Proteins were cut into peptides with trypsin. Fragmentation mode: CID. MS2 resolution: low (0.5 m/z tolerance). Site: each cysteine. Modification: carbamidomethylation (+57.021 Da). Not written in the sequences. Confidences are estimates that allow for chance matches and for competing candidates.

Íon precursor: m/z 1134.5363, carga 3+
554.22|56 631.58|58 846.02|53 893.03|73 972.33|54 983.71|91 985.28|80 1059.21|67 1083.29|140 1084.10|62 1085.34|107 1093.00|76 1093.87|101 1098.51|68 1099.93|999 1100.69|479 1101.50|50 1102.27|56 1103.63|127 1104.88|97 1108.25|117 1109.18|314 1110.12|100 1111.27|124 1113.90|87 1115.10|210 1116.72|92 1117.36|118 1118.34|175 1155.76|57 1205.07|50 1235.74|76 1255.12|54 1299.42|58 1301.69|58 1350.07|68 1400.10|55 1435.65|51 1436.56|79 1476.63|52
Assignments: 1109.18 -> y9 | 1435.65 -> y13 | 983.71 -> b16^2 | 1111.27 -> b19^2 +PAS | 1103.63 -> b9-NH3 | 1110.12 -> y9 isotope
Proposed sequence: NKDVFQCEVQNVNFQDPASASESINFWVK picked at isotope +1
Probability correct: 30%
Also possible: something unlisted (prob. 70%)